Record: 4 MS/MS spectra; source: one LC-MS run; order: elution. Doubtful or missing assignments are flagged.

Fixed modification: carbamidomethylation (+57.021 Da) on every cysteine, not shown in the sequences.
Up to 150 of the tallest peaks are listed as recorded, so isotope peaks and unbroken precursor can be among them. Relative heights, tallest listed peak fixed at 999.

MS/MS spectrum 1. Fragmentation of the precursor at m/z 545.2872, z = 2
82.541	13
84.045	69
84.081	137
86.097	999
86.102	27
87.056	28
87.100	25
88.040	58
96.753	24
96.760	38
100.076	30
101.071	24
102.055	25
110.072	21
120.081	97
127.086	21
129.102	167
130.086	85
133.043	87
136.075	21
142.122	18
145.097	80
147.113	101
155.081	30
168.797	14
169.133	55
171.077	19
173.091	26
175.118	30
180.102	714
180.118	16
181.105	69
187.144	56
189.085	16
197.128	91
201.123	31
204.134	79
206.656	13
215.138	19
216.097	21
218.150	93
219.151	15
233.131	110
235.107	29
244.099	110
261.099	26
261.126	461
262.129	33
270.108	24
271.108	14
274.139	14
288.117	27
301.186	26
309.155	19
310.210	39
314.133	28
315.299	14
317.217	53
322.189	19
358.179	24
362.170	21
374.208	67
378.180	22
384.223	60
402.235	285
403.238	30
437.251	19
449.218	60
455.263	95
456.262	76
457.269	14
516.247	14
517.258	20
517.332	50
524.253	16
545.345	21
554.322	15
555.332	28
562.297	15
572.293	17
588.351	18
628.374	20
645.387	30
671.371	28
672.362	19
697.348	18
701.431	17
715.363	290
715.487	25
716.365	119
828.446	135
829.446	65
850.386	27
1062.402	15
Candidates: no peptide assigned

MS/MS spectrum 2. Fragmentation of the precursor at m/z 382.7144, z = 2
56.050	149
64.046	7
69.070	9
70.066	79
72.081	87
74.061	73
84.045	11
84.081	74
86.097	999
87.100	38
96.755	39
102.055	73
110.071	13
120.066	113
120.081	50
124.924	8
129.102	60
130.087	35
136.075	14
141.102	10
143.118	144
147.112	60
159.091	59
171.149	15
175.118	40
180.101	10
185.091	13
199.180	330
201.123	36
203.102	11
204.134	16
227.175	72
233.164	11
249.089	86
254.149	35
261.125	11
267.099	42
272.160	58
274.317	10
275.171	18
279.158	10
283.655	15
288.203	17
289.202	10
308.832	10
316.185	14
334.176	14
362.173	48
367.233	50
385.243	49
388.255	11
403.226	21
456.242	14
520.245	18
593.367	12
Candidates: unassigned

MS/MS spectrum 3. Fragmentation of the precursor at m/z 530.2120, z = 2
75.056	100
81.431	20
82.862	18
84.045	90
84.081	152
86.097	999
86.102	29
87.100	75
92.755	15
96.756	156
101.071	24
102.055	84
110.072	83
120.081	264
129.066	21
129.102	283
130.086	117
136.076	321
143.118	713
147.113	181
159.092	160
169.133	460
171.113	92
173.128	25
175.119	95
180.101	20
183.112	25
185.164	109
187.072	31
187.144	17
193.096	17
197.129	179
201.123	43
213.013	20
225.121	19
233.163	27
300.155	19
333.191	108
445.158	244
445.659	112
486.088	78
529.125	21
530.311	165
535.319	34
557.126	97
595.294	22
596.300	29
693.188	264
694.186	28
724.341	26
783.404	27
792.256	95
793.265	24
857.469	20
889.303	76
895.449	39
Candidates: no peptide assigned

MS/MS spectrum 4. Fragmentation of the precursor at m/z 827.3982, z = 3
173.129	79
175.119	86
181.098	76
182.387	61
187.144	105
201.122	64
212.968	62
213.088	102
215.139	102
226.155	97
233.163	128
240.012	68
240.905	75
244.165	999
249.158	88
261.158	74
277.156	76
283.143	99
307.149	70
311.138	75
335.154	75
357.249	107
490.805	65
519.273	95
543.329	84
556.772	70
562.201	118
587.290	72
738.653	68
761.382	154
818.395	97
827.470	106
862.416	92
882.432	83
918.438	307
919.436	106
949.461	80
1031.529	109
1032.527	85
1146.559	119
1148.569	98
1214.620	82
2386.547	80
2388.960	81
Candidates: not identified

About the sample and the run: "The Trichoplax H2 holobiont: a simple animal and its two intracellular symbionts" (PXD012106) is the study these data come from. The sample was sourced from Trichoplax sp. H2. Experimental condition: material: whole animals. Proteins were cut into peptides with trypsin. These are HCD spectra acquired on Q Exactive.